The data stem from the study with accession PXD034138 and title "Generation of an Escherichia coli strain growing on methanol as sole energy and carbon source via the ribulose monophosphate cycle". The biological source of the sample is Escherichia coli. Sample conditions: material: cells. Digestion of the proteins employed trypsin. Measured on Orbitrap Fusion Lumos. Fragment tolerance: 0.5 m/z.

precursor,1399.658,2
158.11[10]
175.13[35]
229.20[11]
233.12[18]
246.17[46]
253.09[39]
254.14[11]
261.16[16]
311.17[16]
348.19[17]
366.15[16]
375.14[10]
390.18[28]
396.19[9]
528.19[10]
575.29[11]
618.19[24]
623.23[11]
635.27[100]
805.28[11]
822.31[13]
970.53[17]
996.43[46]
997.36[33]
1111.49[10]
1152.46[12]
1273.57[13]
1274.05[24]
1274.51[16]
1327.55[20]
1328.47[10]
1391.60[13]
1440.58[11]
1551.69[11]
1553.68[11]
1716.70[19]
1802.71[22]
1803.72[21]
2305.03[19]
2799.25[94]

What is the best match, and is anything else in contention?
HDIEGNRLFYLISEDMTEPYEAR, probability 99%

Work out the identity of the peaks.
| m/z | ion |
|---|---|
| 158.11 | y1-17 |
| 175.13 | y1 |
| 229.20 | y2-17 |
| 246.17 | y2 |
| 253.09 | b2 |
| 348.19 | b3-18 |
| 366.15 | b3 |
| 375.14 | y3 |
| 618.19 | y5-17 |
| 635.27 | y5 |
| 805.28 | b7-17 |
| 822.31 | b7 |
| 996.43 | y8 |
| 997.36 | y8 M+1 |
| 1111.49 | y9 |
| 1152.46 | y19^2 |
| 1274.05 | y21^2 |
| 1327.55 | y11 |
| 1328.47 | y11 M+1 |
| 1391.60 | precursor-17^2 |
| 1440.58 | y12 |
| 1553.68 | y13 |
| 1716.70 | y14 |
| 1802.71 | b15 |
| 1803.72 | b15 M+1 |

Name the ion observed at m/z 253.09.
The peak at m/z 253.09 belongs to b2, i.e. the first 2 residues (HD), charge 1+.